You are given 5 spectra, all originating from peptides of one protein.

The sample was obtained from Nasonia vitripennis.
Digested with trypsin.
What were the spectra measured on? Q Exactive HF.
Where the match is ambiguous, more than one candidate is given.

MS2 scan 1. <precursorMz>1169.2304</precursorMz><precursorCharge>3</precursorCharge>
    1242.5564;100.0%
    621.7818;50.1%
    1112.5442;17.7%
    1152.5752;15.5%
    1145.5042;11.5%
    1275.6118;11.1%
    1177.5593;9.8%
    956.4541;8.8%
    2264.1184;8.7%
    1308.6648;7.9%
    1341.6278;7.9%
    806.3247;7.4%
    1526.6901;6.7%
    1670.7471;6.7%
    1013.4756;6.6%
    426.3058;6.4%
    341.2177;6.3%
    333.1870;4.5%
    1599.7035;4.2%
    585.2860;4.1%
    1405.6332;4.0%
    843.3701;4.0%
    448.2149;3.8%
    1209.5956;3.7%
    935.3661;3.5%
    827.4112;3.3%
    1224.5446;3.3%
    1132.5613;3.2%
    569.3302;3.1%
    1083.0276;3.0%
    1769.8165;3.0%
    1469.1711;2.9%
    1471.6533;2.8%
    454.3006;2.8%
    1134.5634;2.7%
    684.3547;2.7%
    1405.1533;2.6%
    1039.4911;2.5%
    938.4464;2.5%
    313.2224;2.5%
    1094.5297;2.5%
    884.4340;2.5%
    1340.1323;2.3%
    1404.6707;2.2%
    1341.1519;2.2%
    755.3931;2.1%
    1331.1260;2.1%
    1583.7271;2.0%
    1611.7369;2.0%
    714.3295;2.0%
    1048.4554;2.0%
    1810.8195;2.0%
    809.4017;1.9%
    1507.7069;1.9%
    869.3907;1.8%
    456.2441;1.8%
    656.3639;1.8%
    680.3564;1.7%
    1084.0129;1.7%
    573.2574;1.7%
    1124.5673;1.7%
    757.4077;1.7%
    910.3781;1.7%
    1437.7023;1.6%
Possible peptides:
- LGLGIDEEEPVPEETKVAEEVPPLEGGEDDASR | 99%
Fragment assignments: 333.1870 y3, 448.2149 y4, 806.3247 y8, 935.3661 y9, 1048.4554 y10, 1145.5042 y11, 573.2574 y11^2, 1242.5564 y12, 621.7818 y12^2, 1341.6278 y13, 1599.7035 y15, 1670.7471 y16, 1769.8165 y17, 1177.5593 y22^2, 1275.6118 y24^2, 1340.1323 y25^2, 1469.1711 y27^2, 1526.6901 y28^2, 1611.7369 y30^2, 341.2177 b4, 454.3006 b5, 569.3302 b6, 827.4112 b8, 956.4541 b9, 1152.5752 b11, 1507.7069 b14, 1083.0276 b20^2, 2264.1184 b21, 1132.5613 b21^2, 1224.5446 y12-H2O, 1331.1260 y25-H2O^2, 680.3564 b7-H2O, 809.4017 b8-H2O, 938.4464 b9-H2O, 1134.5634 b11-H2O, 313.2224 a4, 426.3058 a5, 585.2860 int(PEETK), 684.3547 int(PEETKV)

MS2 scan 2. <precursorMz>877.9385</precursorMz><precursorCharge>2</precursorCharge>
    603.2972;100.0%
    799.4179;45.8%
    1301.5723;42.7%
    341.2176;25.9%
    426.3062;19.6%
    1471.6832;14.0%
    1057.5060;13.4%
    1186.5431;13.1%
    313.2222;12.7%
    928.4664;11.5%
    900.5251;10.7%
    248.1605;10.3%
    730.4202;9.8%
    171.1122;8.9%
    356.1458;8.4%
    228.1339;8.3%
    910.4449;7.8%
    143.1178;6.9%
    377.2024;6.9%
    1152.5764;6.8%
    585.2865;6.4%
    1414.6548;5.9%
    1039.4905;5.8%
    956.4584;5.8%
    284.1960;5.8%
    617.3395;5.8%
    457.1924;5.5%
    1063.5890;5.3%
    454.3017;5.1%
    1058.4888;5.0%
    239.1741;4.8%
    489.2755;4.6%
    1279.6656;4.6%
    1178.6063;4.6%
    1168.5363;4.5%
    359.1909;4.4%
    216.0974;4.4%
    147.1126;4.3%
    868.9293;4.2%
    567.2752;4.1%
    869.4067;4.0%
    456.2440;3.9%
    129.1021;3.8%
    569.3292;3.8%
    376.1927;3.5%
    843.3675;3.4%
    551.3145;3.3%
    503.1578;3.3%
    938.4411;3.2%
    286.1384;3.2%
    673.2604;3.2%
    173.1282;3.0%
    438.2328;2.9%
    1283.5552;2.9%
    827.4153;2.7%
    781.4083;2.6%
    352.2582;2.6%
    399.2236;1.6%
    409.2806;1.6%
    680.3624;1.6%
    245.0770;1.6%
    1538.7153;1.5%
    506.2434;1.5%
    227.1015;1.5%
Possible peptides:
- LGLGIDEEEPVPEETK | 99%
Fragment assignments: 147.1126 y1, 248.1605 y2, 377.2024 y3, 506.2434 y4, 603.2972 y5, 799.4179 y7, 928.4664 y8, 1057.5060 y9, 1186.5431 y10, 1301.5723 y11, 1414.6548 y12, 1471.6832 y13, 171.1122 b2, 284.1960 b3, 341.2176 b4, 454.3017 b5, 569.3292 b6, 827.4153 b8, 956.4584 b9, 1152.5764 b11, 129.1021 y1-H2O, 359.1909 y3-H2O, 585.2865 y5-H2O, 781.4083 y7-H2O, 910.4449 y8-H2O, 1039.4905 y9-H2O, 1168.5363 y10-H2O, 1283.5552 y11-H2O, 551.3145 b6-H2O, 680.3624 b7-H2O, 938.4411 b9-H2O, 143.1178 a2, 313.2222 a4, 426.3062 a5, 868.9293 prec-H2O^2, 227.1015 int(EP), 228.1339 int(GLG), 245.0770 int(DE), 286.1384 int(GID), 356.1458 int(EEP), 399.2236 int(LGID), 457.1924 int(PEET), 503.1578 int(DEEE)

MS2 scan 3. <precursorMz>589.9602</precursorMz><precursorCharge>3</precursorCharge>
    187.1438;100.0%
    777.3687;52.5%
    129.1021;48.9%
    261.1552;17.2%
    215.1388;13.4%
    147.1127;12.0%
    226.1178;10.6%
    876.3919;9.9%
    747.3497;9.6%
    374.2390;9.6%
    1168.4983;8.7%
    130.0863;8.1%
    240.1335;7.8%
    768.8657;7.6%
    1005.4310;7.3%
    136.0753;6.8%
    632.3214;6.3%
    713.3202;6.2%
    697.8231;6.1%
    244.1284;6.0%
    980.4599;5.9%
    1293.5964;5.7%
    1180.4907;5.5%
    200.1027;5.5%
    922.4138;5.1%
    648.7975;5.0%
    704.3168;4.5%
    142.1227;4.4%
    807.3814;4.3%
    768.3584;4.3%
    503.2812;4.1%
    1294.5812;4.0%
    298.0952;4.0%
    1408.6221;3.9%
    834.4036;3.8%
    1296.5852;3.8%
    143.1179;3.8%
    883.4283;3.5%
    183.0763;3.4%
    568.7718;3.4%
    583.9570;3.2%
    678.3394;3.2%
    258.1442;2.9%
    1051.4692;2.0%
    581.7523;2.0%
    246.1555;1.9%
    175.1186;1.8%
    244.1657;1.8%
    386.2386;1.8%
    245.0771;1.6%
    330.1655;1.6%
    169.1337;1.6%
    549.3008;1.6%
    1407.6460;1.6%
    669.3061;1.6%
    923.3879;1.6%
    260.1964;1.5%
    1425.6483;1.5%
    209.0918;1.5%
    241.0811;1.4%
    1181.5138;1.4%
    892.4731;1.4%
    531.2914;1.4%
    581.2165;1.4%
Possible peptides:
- TIKEKYEEDEELNK | 99%
Fragment assignments: 147.1127 y1, 261.1552 y2, 374.2390 y3, 503.2812 y4, 632.3214 y5, 747.3497 y6, 876.3919 y7, 1005.4310 y8, 1168.4983 y9, 1296.5852 y10, 648.7975 y10^2, 1425.6483 y11, 713.3202 y11^2, 777.3687 y12^2, 215.1388 b2, 892.4731 b7, 568.7718 b9^2, 697.8231 b11^2, 129.1021 y1-H2O, 130.0863 y1-NH3, 244.1284 y2-NH3, 1408.6221 y11-NH3, 704.3168 y11-H2O^2, 768.3584 y12-H2O^2, 187.1438 a2, 583.9570 prec-H2O^3, 240.1335 int(KE-H2O), 245.0771 int(ED), 258.1442 int(KE), 386.2386 int(KEK), 549.3008 int(KEKY), 136.0753 imm. Y, 768.8657 y12-H2O^2 isotope

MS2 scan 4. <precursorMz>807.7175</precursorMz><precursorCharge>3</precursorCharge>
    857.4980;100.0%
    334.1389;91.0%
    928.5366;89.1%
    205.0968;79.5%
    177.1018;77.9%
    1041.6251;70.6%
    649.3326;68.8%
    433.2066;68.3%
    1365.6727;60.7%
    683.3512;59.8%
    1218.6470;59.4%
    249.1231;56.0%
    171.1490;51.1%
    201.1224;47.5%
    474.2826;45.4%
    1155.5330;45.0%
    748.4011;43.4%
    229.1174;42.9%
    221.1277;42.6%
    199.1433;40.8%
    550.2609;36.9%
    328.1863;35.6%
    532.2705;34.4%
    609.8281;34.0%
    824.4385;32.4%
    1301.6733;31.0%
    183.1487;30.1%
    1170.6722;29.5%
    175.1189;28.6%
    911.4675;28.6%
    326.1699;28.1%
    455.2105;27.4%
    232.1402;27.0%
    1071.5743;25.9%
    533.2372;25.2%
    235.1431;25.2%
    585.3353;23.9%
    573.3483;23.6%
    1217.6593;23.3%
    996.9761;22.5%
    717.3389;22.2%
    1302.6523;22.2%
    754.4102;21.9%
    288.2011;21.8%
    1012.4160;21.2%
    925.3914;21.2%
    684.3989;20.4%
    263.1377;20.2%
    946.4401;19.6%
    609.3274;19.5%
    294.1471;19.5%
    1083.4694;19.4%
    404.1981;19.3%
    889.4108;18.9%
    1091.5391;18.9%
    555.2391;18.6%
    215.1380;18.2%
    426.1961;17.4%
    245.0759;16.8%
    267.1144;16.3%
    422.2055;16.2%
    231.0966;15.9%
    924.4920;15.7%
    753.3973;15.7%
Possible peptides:
- GFEVVYMTEPIDEYVVQQM[+15.9949]K | 99%
Fragment assignments: 294.1471 y2, 422.2055 y3, 550.2609 y4, 649.3326 y5, 748.4011 y6, 911.4675 y7, 1155.5330 y9, 1365.6727 y11, 205.0968 b2, 334.1389 b3, 433.2066 b4, 532.2705 b5, 404.1981 y3-H2O, 533.2372 y4-NH3, 585.3353 y5-CH4SO, 684.3989 y6-CH4SO, 1091.5391 y9-CH4SO, 1301.6733 y11-CH4SO, 177.1018 a2, 326.1699 int(PID), 328.1863 int(EVV), 455.2105 int(EPID), 717.3389 int(PIDEYV)

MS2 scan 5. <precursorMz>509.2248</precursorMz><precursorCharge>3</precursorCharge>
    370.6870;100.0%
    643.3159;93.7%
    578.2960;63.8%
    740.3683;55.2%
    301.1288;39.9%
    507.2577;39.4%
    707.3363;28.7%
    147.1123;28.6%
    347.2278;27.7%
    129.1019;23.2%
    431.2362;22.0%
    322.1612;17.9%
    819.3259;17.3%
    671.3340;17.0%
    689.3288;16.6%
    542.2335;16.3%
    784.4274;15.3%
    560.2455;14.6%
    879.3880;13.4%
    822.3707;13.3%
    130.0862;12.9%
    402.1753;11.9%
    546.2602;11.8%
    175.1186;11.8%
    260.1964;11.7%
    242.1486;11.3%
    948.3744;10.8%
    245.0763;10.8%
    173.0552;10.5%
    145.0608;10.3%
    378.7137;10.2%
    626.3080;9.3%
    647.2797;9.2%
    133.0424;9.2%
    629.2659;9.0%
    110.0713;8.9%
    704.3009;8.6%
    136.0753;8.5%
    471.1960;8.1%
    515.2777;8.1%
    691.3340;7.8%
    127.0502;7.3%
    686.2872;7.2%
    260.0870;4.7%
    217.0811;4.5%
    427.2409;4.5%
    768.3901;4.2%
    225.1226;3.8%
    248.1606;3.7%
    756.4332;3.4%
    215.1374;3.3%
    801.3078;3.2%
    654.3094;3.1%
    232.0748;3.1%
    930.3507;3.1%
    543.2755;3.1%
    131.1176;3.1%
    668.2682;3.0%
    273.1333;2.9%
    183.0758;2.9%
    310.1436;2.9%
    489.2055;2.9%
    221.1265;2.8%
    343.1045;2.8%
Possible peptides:
- YHTSASGDEAC[+57.0215]SLK | 98%
Fragment assignments: 147.1123 y1, 260.1964 y2, 347.2278 y3, 507.2577 y4, 578.2960 y5, 707.3363 y6, 822.3707 y7, 879.3880 y8, 301.1288 b2, 402.1753 b3, 489.2055 b4, 560.2455 b5, 647.2797 b6, 704.3009 b7, 819.3259 b8, 948.3744 b9, 129.1019 y1-H2O, 130.0862 y1-NH3, 689.3288 y6-H2O, 471.1960 b4-H2O, 542.2335 b5-H2O, 629.2659 b6-H2O, 686.2872 b7-H2O, 801.3078 b8-H2O, 930.3507 b9-H2O, 273.1333 a2, 127.0502 int(SG-H2O), 145.0608 int(SG), 173.0552 int(GD), 217.0811 int(DE-CO), 232.0748 int(AC[+57.0215]), 245.0763 int(DE), 260.0870 int(SGD), 110.0713 imm. H, 133.0424 imm. C(cam), 136.0753 imm. Y

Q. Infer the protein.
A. Heat shock protein 83 (A0A7M7GKI1).

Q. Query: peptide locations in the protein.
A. TIKEKYEEDEELNK (271-284), YHTSASGDEACSLK (457-470), GFEVVYMTEPIDEYVVQQMK (507-526), LGLGIDEEEPVPEETK (686-701), LGLGIDEEEPVPEETKVAEEVPPLEGGEDDASR (686-718).

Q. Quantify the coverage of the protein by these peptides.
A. The coverage comes to 81 of 723 residues, or 11%.